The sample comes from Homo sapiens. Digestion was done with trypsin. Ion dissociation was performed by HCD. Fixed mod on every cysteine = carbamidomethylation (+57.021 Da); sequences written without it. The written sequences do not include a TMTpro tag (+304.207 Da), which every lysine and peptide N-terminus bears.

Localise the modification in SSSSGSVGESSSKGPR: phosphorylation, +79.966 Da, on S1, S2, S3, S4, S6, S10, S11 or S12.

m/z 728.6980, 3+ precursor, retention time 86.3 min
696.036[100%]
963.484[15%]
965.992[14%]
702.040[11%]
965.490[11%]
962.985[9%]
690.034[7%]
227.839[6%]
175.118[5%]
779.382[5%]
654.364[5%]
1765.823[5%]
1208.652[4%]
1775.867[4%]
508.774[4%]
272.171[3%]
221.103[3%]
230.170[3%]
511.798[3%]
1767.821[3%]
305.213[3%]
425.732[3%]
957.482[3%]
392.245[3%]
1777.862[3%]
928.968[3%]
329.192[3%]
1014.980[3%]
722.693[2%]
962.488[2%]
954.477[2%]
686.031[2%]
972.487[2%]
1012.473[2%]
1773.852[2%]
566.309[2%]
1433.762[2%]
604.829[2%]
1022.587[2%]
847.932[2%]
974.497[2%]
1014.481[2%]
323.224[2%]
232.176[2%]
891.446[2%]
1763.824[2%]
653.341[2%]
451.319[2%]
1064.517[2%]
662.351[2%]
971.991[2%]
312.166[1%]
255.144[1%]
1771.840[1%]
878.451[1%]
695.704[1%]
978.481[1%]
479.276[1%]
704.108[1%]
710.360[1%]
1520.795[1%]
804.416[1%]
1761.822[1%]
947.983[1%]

Site assignment: S6 (SSSSGS[Phospho]VGESSSKGPR). On the basis of b4 at 653.341 and b5 at 710.360, the site that fits is S6, not S4. With the modification on S6 there is a fit to b3 at 566.309, b4 at 653.341 and b5 at 710.360; with it on S3 there is not. The site that agrees with b2 at 479.276, b3 at 566.309 and b4 at 653.341 is S6 and not S2.

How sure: firm
Annotated peaks: 175.118 -> y1, 272.171 -> y2, 329.192 -> y3, 1022.587 -> y7, 511.798 -> y7²⁺, 1208.652 -> y9, 604.829 -> y9²⁺, 654.364 -> y10²⁺, 392.245 -> b1, 479.276 -> b2, 566.309 -> b3, 653.341 -> b4, 710.360 -> b5, 255.144 -> y2-NH3, 312.166 -> y3-NH3, 1433.762 -> y12-H3PO4, 1520.795 -> y13-H3PO4, 804.416 -> y14-H3PO4²⁺, 847.932 -> y15-H3PO4²⁺, 779.382 -> b6-H3PO4, 878.451 -> b7-H3PO4, 1064.517 -> b9-H3PO4, 696.036 -> precursor-H3PO4³⁺, 722.693 -> precursor-H2O³⁺, 305.213 -> whole tag